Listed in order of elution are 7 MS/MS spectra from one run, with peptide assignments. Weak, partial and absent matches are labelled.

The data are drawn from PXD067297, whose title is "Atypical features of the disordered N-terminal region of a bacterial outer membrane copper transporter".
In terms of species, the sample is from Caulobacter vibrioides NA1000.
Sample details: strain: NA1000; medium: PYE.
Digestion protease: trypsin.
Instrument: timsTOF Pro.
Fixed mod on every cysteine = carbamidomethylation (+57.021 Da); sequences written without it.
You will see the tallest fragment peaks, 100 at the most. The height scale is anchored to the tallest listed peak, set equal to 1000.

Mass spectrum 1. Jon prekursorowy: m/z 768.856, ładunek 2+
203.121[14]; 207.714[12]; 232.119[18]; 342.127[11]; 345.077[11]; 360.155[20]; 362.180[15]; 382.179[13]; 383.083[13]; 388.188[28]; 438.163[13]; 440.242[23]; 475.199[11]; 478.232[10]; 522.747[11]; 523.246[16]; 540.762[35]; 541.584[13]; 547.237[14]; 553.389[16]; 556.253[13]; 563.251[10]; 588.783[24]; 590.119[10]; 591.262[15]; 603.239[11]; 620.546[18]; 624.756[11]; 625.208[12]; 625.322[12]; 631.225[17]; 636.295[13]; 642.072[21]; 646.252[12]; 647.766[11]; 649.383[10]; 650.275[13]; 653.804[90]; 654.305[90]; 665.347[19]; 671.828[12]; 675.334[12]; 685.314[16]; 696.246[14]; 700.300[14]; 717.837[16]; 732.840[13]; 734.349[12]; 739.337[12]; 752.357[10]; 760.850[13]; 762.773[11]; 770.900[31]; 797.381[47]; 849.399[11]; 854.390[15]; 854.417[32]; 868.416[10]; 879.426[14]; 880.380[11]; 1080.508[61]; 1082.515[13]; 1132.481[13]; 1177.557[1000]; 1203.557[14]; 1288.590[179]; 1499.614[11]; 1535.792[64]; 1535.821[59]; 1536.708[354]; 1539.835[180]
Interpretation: MVEPPQ(deam)GLEDAGHR
Match confidence: about even
Explained peaks: 203.121: a2 | 360.155: b3 | 440.242: y4 | 540.762: y10²⁺ | 653.804: y12²⁺ | 654.305: y12²⁺ isotope | 797.381: y7 | 854.417: y8 | 1080.508: y10 | 1177.557: y11 | 1288.590: y12-H2O | 1536.708: p

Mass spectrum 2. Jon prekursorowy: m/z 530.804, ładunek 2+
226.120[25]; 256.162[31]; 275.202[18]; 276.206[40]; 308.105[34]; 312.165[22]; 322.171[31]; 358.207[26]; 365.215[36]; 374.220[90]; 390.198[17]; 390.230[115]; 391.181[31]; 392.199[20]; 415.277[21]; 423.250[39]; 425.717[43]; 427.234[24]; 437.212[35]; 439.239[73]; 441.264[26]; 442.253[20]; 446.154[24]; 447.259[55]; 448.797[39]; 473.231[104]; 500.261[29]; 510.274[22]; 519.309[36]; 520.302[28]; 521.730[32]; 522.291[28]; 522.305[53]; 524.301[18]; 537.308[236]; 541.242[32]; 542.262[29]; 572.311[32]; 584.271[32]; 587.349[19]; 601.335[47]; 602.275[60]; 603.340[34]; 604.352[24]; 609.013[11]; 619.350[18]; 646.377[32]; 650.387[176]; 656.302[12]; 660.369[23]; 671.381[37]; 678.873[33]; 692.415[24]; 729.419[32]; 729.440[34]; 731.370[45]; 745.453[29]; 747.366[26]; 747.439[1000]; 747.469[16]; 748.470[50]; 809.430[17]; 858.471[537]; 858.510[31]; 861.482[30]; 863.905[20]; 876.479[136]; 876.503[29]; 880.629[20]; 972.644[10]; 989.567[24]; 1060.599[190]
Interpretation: ALEPLFDKK
Match confidence: almost certain
Formula: C50H81N11O14 | Bond coverage: 6 of 8
Explained peaks: 365.215: y6-H2O²⁺ | 374.220: y6²⁺ | 390.230: y3 | 522.291: p-NH3²⁺ | 524.301: b5 | 537.308: y4 | 601.335: int. PLFDK | 650.387: y5 | 671.381: b6 | 729.440: y6-H2O | 747.439: y6 | 858.471: y7-H2O | 876.479: y7 | 989.567: y8 | 1060.599: p

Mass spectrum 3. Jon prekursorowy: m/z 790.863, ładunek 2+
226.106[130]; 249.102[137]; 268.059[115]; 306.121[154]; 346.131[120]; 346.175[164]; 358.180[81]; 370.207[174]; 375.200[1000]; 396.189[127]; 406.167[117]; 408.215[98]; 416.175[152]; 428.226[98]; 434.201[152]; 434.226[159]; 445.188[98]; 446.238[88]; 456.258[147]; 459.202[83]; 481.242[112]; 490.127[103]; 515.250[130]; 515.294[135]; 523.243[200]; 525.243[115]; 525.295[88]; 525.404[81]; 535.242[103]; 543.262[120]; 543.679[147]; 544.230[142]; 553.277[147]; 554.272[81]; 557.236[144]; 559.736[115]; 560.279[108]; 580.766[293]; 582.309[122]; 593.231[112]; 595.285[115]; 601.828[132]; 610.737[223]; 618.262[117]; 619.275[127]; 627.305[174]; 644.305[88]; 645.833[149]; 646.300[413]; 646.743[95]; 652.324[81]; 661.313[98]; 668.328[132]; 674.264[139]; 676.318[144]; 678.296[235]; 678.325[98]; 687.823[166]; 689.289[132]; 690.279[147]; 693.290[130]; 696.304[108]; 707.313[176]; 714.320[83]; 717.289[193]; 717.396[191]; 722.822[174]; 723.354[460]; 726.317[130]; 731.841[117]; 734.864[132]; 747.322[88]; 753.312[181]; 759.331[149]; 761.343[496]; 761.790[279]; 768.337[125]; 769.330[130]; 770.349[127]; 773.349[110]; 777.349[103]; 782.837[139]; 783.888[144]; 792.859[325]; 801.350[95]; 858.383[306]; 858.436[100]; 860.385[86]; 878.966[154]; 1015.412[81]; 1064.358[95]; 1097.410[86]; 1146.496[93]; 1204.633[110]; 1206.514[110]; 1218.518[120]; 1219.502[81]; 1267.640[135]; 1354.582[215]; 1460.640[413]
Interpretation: NLFANYPDPDKTGE
Match confidence: almost certain
Formula: C70H101N17O25 | Bond coverage: 6 of 13
Explained peaks: 358.180: b3-NH3 | 375.200: b3 | 428.226: b4-H2O | 434.226: y4 | 446.238: b4 | 543.262: b5-NH3 | 559.736: y10-NH3²⁺ | 560.279: b5 | 646.300: y6 | 723.354: b6 | 858.383: y8 | 1206.514: y11

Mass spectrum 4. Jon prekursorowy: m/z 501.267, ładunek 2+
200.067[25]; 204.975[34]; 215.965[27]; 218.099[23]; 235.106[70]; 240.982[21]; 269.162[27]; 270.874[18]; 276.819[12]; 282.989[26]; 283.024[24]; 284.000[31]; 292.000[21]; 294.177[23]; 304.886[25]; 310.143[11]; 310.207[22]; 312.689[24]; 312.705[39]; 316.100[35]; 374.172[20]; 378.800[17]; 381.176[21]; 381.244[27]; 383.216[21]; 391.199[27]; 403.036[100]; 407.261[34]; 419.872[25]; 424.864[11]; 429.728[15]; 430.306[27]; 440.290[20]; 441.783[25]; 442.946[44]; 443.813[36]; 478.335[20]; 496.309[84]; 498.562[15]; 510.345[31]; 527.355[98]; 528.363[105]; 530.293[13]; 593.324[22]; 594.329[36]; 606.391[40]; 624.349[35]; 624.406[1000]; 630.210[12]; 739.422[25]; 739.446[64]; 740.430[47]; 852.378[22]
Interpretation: DFDPPVLAK
Match confidence: highly likely
Formula: C47H72N10O14 | Bond coverage: 4 of 8
Explained peaks: 235.106: a2 | 312.705: y6²⁺ | 430.306: y4 | 527.355: y5 | 624.406: y6 | 739.446: y7

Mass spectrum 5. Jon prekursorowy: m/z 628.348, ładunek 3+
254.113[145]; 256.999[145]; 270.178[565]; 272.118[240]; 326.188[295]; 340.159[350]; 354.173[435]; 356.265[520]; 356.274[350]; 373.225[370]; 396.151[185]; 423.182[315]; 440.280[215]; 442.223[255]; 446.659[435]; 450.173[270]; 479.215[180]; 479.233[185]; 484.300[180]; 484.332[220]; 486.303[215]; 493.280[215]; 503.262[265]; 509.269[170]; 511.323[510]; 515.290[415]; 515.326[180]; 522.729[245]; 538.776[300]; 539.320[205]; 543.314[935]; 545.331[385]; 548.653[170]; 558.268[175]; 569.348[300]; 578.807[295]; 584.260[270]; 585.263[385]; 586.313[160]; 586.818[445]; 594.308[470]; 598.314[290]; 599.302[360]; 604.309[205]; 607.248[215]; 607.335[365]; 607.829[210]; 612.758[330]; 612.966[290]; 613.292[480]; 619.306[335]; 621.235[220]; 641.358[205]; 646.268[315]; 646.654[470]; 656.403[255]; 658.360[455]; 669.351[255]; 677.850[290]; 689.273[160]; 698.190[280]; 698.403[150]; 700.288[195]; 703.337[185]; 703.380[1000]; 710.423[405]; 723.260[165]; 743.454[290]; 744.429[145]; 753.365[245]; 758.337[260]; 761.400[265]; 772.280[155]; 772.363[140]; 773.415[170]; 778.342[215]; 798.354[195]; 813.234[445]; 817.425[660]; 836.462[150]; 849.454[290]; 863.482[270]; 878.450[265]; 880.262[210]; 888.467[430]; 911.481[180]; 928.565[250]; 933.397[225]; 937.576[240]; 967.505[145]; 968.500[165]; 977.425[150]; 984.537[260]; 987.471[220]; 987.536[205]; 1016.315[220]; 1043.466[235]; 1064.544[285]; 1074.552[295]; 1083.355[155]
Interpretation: VAVLQQASTGGQSLGLTPR
Match confidence: almost certain
Formula: C80H139N25O27 | Bond coverage: 9 of 18
Explained peaks: 270.178: b3 | 373.225: y3 | 486.303: y4 | 493.280: y10²⁺ | 511.323: b5 | 543.314: y5 | 578.807: y12-NH3²⁺ | 656.403: y6 | 677.850: y14-H2O²⁺ | 710.423: b7 | 743.454: y7 | 911.481: y9-NH3 | 968.500: y10-NH3

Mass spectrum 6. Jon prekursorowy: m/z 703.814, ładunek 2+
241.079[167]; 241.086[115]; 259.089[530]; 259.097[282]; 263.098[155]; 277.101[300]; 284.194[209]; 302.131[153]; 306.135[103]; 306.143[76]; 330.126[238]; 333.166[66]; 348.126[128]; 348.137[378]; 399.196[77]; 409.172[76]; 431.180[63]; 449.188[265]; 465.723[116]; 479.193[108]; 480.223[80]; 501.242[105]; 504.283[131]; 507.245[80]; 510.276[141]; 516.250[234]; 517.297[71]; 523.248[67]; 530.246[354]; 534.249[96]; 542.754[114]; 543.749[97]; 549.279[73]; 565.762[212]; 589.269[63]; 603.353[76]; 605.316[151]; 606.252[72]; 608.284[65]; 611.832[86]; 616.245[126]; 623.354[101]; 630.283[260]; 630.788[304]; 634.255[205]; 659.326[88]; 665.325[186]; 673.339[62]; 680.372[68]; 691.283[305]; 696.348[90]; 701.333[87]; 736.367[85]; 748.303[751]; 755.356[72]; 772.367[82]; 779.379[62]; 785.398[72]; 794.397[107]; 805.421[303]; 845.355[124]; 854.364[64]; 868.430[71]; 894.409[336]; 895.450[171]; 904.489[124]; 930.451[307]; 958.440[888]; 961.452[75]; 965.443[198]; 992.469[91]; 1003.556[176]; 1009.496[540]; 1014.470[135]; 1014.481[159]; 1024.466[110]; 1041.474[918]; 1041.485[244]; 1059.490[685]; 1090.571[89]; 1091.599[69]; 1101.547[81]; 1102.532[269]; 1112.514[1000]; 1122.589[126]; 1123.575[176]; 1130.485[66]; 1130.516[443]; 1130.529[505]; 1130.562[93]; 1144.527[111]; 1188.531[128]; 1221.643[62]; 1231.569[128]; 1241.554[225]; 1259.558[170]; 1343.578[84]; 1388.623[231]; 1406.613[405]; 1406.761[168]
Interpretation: FDFSHGGPLTAEE
Match confidence: almost certain
Formula: C63H87N15O22 | Bond coverage: 9 of 12
Explained peaks: 259.089: y2-H2O | 263.098: b2 | 277.101: y2 | 302.131: int. TAE | 330.126: y3-H2O | 348.137: y3 | 431.180: y4-H2O | 449.188: y4 | 479.193: b4-H2O | 530.246: b10²⁺ | 565.762: b11²⁺ | 616.245: b5-H2O | 630.283: b12²⁺ | 630.788: b12²⁺ isotope | 634.255: b5 | 659.326: y6 | 691.283: b6 | 748.303: b7 | 755.356: y8-H2O | 845.355: b8 | 958.440: b9 | 1041.474: b10-H2O | 1059.490: b10 | 1102.532: a11 | 1112.514: b11-H2O | 1130.529: b11 | 1144.527: y11 | 1231.569: a12 | 1241.554: b12-H2O | 1259.558: b12 | 1406.613: p

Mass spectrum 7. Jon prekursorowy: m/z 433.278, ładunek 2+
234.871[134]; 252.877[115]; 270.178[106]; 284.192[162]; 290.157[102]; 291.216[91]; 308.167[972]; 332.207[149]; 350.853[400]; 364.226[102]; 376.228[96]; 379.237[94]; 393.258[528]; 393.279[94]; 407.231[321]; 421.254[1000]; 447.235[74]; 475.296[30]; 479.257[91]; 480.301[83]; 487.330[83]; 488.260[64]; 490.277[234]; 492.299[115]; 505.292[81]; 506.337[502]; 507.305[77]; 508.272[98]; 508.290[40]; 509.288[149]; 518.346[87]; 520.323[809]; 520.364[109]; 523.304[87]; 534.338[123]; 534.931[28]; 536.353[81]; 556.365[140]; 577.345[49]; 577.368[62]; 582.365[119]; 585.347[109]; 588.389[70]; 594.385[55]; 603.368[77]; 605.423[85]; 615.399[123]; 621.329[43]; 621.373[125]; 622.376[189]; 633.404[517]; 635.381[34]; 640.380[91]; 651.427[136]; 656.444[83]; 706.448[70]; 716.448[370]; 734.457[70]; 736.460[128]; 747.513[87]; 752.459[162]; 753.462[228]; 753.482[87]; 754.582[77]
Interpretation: LLGHLVTL
Match confidence: almost certain
Formula: C41H72N10O10 | Bond coverage: 6 of 7
Explained peaks: 284.192: b3 | 393.258: a4 | 421.254: b4 | 534.338: b5 | 582.365: y5 | 615.399: b6-H2O | 621.373: y6-H2O | 633.404: b6 | 716.448: b7-H2O | 734.457: b7 | 752.459: y7